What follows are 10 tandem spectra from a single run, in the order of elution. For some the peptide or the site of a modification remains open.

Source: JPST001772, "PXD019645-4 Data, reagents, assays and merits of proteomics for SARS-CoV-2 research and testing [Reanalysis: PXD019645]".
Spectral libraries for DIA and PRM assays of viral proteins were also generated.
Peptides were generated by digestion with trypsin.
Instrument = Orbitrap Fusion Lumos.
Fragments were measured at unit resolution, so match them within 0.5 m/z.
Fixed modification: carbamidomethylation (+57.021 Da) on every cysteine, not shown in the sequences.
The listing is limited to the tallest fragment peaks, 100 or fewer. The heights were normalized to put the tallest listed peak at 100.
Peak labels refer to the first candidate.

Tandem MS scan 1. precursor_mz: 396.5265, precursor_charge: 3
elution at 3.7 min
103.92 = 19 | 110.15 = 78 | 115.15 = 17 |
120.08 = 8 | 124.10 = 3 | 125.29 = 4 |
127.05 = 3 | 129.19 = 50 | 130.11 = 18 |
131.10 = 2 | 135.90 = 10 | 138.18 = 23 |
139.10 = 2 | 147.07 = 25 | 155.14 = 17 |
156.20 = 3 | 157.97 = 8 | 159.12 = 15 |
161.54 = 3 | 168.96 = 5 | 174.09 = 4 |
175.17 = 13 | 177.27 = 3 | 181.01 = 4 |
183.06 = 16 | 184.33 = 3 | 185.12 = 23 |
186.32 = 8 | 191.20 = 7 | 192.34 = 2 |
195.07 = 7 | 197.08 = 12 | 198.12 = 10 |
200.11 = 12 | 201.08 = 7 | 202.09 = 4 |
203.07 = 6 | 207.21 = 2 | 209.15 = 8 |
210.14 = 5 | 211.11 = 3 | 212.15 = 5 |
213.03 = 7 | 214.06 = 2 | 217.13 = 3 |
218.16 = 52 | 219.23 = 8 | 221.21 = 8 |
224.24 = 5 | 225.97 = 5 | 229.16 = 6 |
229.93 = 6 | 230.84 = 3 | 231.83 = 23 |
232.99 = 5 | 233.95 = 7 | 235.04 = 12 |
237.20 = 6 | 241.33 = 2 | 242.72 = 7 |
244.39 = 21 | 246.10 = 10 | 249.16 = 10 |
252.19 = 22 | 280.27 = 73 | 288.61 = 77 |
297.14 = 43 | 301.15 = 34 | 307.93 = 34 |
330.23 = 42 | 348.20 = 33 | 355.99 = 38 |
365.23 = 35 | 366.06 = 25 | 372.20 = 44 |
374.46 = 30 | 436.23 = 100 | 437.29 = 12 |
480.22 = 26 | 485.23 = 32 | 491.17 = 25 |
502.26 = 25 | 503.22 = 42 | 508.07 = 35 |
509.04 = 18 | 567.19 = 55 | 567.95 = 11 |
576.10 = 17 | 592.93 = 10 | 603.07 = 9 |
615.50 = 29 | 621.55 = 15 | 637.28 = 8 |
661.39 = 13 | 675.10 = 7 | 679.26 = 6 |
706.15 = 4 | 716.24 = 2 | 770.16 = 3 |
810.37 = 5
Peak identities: 103.92 Imm-M; 110.15 Imm-H; 115.15 a2; 129.19 y1-H2O; 147.07 y1; 183.06 y3(2+); 200.11 y2-H2O; 218.16 y2; 252.19 a3; 280.27 b3; 365.23 y3; 436.23 y4; 437.29 y4 M+1; 567.19 y5
Plausible peptides:
1. AAHNNLMAM(ox)AK, 0.99
Modifications: oxidation on M9
Mass error: -0.9 ppm
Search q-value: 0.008
Precursor neutral mass: 1186.558 Da

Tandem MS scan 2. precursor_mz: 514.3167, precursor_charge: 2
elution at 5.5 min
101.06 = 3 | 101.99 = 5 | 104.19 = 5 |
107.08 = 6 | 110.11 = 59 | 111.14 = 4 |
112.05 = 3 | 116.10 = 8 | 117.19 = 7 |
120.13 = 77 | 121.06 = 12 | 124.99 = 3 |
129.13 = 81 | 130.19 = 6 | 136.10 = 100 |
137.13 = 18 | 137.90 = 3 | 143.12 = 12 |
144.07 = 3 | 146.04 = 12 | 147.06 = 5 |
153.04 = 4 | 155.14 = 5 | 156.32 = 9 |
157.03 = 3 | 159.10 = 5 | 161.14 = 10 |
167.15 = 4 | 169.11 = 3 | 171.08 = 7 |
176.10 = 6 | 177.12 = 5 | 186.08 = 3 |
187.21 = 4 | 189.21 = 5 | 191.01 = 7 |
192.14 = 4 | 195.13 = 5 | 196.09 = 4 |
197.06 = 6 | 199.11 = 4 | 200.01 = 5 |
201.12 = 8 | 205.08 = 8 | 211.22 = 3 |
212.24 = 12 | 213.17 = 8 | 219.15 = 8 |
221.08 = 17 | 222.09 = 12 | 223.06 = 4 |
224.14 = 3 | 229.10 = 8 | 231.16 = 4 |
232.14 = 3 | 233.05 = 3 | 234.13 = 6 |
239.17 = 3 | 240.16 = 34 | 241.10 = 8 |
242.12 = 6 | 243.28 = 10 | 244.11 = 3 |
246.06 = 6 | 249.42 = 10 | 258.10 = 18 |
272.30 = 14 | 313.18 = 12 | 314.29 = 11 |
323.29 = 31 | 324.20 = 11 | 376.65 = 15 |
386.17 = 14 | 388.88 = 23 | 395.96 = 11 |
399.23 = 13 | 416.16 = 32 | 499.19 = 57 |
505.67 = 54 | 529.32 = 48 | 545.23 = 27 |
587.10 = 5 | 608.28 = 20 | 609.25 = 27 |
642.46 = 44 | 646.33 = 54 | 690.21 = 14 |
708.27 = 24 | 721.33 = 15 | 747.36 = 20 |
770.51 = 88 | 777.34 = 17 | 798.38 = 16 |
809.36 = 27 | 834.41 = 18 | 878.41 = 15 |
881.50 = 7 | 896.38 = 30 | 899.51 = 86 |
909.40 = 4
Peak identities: 101.06 a1; 229.10 y2-NH3; 240.16 b2-H2O; 246.06 y2; 258.10 b2; 386.17 b3; 399.23 y4-NH3; 416.16 y4; 499.19 b4; 505.67 precursor-H2O(2+); 529.32 y5; 642.46 y6; 770.51 y7; 881.50 y8-H2O; 899.51 y8
Plausible peptides:
1. KEQILAVAR, 0.99
Modifications: none
Mass error: +0.3 ppm
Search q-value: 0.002
Precursor neutral mass: 1026.619 Da

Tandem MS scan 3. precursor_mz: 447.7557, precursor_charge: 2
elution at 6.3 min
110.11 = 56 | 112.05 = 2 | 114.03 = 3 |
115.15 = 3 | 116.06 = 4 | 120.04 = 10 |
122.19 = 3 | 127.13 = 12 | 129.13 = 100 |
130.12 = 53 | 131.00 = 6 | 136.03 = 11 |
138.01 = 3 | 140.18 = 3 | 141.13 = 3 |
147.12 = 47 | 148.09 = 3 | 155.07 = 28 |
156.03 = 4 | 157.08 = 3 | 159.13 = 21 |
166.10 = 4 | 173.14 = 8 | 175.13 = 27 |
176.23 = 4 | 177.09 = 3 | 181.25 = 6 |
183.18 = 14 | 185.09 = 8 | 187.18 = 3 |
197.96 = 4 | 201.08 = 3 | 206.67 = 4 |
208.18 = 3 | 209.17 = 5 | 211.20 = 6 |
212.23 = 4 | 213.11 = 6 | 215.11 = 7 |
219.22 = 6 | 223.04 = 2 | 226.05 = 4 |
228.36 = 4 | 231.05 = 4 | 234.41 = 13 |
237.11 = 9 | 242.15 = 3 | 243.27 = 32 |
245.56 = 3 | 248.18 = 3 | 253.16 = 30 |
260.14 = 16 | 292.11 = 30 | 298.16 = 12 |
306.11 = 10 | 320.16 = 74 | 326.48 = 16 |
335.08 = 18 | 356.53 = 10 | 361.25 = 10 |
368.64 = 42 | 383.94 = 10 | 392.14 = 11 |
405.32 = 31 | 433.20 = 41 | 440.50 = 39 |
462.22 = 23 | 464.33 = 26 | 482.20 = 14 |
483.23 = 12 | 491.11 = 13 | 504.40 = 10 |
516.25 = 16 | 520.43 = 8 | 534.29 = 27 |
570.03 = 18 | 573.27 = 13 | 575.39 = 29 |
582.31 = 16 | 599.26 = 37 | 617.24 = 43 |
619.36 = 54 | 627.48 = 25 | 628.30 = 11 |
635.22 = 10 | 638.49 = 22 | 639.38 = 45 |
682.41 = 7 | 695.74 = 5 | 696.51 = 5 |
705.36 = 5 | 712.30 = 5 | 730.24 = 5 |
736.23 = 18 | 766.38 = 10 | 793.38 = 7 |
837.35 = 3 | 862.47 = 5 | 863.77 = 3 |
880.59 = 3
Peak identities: 110.11 Imm-H; 112.05 b1; 129.13 y1-H2O; 147.12 y1; 155.07 a2; 166.10 b2-NH3; 183.18 b2; 242.15 y2-H2O; 260.14 y2; 292.11 a3; 320.16 b3; 361.25 y3; 433.20 b4; 462.22 y4; 516.25 b5-H2O; 534.29 b5; 575.39 y5; 635.22 b6
Plausible peptides:
1. (pyro)-QAHLTTLK, 0.99
Modifications: cyclisation to pyroglutamate on the N-terminus
Mass error: -0.2 ppm
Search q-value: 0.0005
Precursor neutral mass: 893.497 Da

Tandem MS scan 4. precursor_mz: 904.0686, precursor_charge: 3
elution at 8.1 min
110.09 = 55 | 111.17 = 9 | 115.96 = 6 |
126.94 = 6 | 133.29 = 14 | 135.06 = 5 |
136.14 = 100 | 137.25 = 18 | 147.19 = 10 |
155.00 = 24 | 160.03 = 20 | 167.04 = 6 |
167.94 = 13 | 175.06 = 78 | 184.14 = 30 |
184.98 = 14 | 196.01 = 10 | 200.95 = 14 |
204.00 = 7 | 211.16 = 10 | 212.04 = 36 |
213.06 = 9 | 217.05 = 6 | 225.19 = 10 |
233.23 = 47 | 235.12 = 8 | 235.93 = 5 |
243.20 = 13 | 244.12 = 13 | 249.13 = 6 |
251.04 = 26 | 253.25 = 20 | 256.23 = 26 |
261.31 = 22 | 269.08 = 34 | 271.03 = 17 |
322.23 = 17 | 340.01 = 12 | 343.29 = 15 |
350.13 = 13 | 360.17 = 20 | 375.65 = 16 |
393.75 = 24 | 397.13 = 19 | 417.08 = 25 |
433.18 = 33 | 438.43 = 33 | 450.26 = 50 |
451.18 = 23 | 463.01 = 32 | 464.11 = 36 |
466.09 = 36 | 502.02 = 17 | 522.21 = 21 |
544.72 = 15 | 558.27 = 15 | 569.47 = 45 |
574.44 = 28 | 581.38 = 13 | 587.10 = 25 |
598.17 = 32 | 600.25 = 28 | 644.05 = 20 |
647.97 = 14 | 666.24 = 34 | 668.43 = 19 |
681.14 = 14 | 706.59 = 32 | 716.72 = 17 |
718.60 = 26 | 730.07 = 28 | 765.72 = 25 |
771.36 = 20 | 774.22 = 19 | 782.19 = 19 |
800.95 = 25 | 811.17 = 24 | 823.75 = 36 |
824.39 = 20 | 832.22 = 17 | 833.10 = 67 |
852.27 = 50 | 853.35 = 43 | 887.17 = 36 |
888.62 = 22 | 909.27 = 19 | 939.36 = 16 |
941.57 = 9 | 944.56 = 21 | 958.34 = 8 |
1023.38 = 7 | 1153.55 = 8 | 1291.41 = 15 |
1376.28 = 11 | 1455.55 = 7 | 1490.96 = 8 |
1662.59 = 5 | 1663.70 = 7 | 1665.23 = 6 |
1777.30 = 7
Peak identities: 110.09 Imm-H; 136.14 Imm-Y; 175.06 y1; 233.23 a2; 243.20 b2-H2O; 322.23 y2; 417.08 y11(3+); 433.18 y3-NH3; 450.26 y3; 644.05 b6; 666.24 y5; 706.59 y12(2+); 832.22 y14(2+); 852.27 y7; 888.62 y15(2+); 939.36 y8; 1023.38 b18(2+); 1662.59 y14
Plausible peptides:
1. YPNGPDYQLHNYGDHSSVSEQFR, 0.99
Modifications: none
Mass error: -0.2 ppm
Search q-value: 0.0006
Precursor neutral mass: 2709.184 Da

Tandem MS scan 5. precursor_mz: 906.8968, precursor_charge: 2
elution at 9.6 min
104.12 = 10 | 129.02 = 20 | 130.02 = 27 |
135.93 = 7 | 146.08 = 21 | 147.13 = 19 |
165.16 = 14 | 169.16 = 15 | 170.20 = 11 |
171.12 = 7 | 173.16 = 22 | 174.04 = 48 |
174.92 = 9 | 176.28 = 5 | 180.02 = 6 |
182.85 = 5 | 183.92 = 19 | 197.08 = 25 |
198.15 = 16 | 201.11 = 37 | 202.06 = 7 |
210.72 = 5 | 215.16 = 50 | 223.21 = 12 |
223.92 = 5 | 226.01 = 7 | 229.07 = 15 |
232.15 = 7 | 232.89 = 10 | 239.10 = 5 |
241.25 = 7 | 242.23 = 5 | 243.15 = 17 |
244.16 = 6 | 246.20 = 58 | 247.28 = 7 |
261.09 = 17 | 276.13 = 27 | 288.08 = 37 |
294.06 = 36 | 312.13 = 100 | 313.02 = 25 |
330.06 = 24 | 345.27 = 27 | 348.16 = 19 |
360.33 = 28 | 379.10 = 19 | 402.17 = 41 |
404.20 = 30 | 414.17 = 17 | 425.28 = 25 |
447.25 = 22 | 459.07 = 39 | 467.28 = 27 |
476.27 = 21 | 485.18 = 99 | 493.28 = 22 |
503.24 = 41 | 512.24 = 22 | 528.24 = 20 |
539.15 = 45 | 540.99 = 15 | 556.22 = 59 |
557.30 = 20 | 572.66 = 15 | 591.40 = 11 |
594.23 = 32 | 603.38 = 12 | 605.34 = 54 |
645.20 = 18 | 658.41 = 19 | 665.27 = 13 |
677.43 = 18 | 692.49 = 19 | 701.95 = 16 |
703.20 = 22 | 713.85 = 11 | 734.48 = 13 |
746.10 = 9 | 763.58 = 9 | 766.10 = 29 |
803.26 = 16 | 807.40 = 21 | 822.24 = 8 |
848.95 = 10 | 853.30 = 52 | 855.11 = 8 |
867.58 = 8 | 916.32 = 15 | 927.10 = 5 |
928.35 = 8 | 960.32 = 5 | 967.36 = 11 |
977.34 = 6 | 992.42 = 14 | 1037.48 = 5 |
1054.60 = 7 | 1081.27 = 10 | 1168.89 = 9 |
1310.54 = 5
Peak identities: 104.12 Imm-M; 146.08 a1; 174.04 b1; 232.15 y2; 288.08 b2; 402.17 b3; 485.18 b4-H2O; 493.28 y5; 503.24 b4; 556.22 b5-H2O; 557.30 b5-H2O M+1; 594.23 y6; 645.20 b6; 665.27 y7; 763.58 y16(2+); 853.30 y9; 960.32 b9; 967.36 y10-NH3; 1310.54 y14
Plausible peptides:
1. (ac)-MNNTAASPMSTATSSSGR, 0.99
Modifications: acetylation on the N-terminus
Mass error: +0.7 ppm
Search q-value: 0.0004
Precursor neutral mass: 1811.779 Da

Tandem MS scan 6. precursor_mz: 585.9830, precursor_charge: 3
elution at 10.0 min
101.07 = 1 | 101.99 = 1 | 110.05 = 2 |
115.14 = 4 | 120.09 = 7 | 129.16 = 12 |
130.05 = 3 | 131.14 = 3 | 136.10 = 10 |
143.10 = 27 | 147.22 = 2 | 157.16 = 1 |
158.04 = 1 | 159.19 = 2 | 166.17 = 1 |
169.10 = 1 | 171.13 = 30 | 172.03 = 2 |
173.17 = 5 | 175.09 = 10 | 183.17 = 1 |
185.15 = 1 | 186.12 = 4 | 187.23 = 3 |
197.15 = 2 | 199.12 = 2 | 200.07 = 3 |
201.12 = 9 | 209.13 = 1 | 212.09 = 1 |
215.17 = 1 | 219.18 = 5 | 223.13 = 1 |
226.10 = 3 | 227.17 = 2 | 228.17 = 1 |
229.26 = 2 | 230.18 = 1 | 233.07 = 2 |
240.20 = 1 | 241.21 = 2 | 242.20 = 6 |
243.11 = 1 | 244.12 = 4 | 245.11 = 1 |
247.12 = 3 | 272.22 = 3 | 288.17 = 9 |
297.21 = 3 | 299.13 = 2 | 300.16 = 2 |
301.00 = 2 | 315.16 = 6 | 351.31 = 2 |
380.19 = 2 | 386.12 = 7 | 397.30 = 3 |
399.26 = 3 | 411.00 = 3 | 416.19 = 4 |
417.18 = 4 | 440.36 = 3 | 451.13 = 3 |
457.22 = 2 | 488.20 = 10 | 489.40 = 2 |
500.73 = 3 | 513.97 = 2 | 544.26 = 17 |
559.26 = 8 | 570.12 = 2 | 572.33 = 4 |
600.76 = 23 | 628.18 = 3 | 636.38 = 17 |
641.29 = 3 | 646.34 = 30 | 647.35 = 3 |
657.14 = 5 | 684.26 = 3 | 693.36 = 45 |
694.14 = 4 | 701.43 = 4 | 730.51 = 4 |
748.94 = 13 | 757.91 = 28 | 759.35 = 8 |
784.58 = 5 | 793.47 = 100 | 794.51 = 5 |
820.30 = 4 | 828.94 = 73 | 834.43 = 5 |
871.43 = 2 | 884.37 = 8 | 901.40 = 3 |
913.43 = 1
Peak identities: 143.10 a2; 171.13 b2; 175.09 y1; 242.20 b3; 544.26 y9(2+); 572.33 y4; 600.76 y10(2+); 636.38 y11(2+); 693.36 y12(2+); 701.43 y5; 748.94 y13-H2O(2+); 757.91 y13(2+); 793.47 y14(2+); 828.94 y15(2+); 884.37 y7-NH3; 901.40 y7
Plausible peptides:
1. VAAENALSVAEEQIRR, 0.99
Modifications: none
Mass error: -0.2 ppm
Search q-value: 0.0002
Precursor neutral mass: 1754.927 Da

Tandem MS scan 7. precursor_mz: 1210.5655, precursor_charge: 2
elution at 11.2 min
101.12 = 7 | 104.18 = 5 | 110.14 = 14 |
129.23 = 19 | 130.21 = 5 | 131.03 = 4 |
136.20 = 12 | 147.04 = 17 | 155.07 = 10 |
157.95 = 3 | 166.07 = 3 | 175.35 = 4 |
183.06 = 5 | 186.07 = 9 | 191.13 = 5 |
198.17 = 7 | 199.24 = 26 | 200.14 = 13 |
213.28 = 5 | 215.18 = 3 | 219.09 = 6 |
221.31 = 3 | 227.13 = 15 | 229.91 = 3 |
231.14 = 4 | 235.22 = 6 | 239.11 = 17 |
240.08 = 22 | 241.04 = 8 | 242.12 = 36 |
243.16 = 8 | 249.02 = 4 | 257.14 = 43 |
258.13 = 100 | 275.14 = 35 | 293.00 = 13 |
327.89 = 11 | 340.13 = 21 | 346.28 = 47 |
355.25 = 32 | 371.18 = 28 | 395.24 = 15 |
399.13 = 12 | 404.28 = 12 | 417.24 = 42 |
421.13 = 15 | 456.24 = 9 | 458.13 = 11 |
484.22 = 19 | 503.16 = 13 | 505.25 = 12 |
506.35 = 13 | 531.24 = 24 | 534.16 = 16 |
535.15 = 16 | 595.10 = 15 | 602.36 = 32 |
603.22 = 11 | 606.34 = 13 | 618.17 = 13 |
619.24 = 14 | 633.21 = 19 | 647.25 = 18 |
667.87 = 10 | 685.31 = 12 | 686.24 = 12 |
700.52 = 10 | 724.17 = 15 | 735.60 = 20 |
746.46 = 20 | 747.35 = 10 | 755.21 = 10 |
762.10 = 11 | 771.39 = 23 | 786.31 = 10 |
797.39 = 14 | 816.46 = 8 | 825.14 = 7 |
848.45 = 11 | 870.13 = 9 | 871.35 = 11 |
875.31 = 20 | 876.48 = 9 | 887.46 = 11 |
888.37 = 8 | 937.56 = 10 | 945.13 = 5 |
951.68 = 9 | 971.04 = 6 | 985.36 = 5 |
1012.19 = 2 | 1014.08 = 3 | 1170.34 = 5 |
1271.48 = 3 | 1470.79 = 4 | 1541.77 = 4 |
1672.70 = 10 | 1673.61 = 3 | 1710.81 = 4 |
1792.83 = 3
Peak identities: 104.18 Imm-M; 110.14 Imm-H; 136.20 Imm-Y; 147.04 y1; 199.24 a2; 227.13 b2; 257.14 y2-H2O; 258.13 y2-NH3; 275.14 y2; 346.28 y3; 355.25 b3; 399.13 y4-H2O; 417.24 y4; 456.24 a4; 484.22 b4; 531.24 y5; 602.36 y6; 603.22 y6 M+1; 619.24 a5; 647.25 b5; 735.60 b12(2+); 746.46 b6; 747.35 b6 M+1; 875.31 b7; 876.48 b7 M+1; 887.46 y16(2+)
Plausible peptides:
1. ILQEYVEHQVDDAM(ox)MANAAQK, 0.50
2. ILQEYVEHQVDDAMM(ox)ANAAQK, 0.50
Same sequence; the site is what is uncertain.
Precursor neutral mass: 2419.116 Da

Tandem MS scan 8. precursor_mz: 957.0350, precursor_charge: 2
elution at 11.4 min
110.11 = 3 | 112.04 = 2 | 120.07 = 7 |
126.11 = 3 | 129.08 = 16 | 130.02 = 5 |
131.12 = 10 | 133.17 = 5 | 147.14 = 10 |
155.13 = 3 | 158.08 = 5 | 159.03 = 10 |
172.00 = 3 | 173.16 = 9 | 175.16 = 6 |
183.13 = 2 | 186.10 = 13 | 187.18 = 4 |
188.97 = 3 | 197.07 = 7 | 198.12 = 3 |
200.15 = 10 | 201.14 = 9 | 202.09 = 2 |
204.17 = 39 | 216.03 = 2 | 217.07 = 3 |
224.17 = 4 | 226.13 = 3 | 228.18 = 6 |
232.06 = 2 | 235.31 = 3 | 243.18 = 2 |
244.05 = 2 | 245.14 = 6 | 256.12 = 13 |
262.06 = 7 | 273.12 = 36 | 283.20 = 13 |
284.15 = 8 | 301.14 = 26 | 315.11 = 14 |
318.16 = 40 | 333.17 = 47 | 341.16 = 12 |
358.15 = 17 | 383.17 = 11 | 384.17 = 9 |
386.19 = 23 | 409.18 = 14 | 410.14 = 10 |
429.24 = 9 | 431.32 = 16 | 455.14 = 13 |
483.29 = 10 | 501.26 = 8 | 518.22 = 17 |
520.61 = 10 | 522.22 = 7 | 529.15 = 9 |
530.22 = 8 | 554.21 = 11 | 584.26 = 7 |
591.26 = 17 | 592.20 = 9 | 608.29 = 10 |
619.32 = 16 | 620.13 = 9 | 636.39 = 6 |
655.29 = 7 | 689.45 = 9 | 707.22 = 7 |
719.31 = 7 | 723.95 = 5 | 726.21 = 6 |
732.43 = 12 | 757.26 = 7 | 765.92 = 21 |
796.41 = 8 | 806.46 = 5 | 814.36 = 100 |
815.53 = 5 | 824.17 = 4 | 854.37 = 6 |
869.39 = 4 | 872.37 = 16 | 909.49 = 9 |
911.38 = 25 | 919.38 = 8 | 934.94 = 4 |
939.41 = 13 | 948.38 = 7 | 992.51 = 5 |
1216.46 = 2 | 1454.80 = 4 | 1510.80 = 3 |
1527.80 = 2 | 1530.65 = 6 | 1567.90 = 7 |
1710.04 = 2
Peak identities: 129.08 y1-H2O; 131.12 a2; 147.14 y1; 159.03 b2; 186.10 y2-H2O; 204.17 y2; 245.14 a3; 256.12 b3-NH3; 273.12 b3; 301.14 y3-NH3; 318.16 y3; 358.15 a4; 386.19 b4; 431.32 y4; 501.26 y5-NH3; 518.22 y5 or a5; 529.15 b5-NH3; 619.32 y6; 732.43 y7; 854.37 b8-H2O; 872.37 b8; 1454.80 a14; 1510.80 y14-NH3; 1527.80 y14; 1567.90 a15; 1710.04 b16
Plausible peptides:
1. SANICIGRPVLLTSLNGK, 0.98
Modifications: only the fixed ones
Mass error: -0.5 ppm
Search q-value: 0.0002
Precursor neutral mass: 1912.055 Da

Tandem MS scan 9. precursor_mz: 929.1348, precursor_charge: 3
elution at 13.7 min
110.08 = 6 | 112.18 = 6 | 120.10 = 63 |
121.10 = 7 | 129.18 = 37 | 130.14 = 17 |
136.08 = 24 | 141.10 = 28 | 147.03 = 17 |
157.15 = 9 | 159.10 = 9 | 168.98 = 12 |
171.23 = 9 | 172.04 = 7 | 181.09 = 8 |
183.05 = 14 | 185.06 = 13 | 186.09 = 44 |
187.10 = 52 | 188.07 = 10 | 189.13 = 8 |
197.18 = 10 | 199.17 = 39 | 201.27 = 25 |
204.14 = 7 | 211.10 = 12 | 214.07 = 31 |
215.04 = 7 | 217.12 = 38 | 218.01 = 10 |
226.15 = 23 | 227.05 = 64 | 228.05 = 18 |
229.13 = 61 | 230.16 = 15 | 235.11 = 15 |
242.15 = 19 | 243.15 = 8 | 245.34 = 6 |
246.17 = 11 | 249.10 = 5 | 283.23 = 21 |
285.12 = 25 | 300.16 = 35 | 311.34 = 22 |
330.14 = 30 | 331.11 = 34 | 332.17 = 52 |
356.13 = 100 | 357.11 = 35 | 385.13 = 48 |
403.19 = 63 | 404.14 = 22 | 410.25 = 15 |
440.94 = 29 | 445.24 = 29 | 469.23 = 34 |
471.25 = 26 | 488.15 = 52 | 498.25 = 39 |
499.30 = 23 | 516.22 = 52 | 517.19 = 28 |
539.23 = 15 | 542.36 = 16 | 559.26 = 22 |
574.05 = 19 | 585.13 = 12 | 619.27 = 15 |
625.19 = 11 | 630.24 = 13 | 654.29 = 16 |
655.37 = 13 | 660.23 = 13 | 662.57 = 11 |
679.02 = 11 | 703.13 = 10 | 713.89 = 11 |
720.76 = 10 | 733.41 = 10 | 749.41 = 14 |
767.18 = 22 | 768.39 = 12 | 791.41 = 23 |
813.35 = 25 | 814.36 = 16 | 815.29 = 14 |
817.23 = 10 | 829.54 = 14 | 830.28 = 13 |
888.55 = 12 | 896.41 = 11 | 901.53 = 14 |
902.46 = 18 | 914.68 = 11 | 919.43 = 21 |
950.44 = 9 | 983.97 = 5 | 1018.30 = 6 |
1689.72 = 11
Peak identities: 129.18 y1-H2O; 147.03 y1; 159.10 a2; 168.98 b2-H2O; 187.10 b2; 242.15 y2-H2O; 331.11 y3; 385.13 b4-H2O; 403.19 b4; 404.14 b4 M+1; 445.24 y4; 498.25 b5-H2O; 516.22 b5; 559.26 y5; 630.24 y6; 901.53 y16(2+); 919.43 y8; 1018.30 y9
Plausible peptides:
1. ADTDLLPEEIGKLEDKVECANNALK, 0.99
Modifications: only the fixed ones
Mass error: -0.9 ppm
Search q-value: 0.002
Precursor neutral mass: 2784.383 Da

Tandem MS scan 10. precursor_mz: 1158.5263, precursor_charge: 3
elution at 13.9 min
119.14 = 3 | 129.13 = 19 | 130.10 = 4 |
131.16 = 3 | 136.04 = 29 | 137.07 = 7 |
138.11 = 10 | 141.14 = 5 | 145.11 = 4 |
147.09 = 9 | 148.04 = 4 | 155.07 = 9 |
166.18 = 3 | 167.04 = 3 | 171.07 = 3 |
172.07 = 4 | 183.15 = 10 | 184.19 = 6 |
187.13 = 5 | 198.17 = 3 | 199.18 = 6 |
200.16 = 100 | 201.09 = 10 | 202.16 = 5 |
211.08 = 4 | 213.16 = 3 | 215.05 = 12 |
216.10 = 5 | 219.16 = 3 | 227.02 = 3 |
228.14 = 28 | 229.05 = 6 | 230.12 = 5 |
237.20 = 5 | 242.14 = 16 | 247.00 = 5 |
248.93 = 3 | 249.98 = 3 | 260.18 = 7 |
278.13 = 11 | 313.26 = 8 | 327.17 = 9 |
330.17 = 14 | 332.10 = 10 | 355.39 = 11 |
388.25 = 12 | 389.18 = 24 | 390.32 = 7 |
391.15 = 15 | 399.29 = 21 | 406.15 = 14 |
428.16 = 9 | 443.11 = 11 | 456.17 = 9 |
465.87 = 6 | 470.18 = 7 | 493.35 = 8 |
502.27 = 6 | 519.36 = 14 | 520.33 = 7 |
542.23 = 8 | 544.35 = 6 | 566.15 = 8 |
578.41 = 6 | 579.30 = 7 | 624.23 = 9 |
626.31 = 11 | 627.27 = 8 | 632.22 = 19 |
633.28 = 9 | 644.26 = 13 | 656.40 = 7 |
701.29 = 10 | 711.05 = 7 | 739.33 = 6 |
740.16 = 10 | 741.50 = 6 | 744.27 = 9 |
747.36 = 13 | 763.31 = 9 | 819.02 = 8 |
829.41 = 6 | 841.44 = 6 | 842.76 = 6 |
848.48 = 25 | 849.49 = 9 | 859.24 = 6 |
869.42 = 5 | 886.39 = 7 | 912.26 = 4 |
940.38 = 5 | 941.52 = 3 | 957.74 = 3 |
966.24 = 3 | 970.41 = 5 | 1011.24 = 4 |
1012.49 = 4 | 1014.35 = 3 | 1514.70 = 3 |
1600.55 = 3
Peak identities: 129.13 y1-H2O; 136.04 Imm-Y; 147.09 y1; 200.16 a2; 211.08 b2-NH3; 228.14 b2; 278.13 y2; 388.25 y3-H2O; 389.18 y3-NH3; 390.32 y3-NH3 M+1; 391.15 b3; 406.15 y3; 502.27 y4-NH3; 519.36 y4; 632.22 y5; 633.28 y5 M+1; 740.16 b6; 747.36 y6; 848.48 y7; 849.49 y7 M+1
Plausible peptides:
1. NLYDSM(ox)ESKPSVDSGTLEDNTYYTDLLQMK, 0.90
Modifications: oxidation on M6
Mass error: +0.9 ppm
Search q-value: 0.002
Precursor neutral mass: 3472.557 Da